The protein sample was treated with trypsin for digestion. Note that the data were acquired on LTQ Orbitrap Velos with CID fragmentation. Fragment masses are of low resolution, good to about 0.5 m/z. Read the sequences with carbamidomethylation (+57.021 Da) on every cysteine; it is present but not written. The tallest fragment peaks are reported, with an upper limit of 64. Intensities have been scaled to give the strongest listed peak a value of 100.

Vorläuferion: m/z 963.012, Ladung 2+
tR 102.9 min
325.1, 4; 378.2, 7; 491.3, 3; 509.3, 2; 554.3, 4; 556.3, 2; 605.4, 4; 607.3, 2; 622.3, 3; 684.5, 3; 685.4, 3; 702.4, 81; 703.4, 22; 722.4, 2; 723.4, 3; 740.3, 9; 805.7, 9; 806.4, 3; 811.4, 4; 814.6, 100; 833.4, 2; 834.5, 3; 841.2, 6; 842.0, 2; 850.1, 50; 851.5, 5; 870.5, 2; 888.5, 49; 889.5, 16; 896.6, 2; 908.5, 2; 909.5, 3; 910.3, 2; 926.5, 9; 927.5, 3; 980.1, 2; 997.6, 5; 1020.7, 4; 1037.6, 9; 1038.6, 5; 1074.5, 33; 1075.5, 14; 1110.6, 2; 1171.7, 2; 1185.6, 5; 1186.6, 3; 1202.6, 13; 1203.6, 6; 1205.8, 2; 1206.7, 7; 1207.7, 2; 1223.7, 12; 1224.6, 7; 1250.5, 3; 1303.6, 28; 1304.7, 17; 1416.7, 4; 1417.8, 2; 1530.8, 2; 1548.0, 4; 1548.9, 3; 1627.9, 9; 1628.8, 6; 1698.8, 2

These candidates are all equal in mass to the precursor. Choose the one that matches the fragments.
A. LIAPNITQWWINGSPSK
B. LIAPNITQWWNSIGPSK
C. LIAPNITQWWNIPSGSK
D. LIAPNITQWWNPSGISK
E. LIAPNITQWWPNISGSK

E = LIAPNITQWWPNISGSK.

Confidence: very likely
Fragment matches: 378.2 (y4), 702.4 (y7 +PNI), 888.5 (y8 +W), 1074.5 (y9 +W), 1202.6 (y10 +Q), 1303.6 (y11 +T), 1627.9 (y14 +PNI), 814.6 (y14^2), 1698.8 (y15 +A), 850.1 (y15^2), 509.3 (b5), 622.3 (b6 +I), 723.4 (b7 +T), 851.5 (b8 +Q), 1037.6 (b9 +W), 1223.7 (b10 +W), 1548.0 (b13 +PNI), 870.5 (y8-18), 1185.6 (y10-17), 834.5 (b8-17), 1020.7 (b9-17), 1206.7 (b10-17), 703.4 (y7 13C), 889.5 (y8 13C), 1038.6 (b9 13C), 1075.5 (y9 13C), 1186.6 (y10-17 13C), 1203.6 (y10 13C), 1207.7 (b10-17 13C), 1224.6 (b10 13C), 1304.7 (y11 13C), 1548.9 (b13 13C), 1628.8 (y14 13C)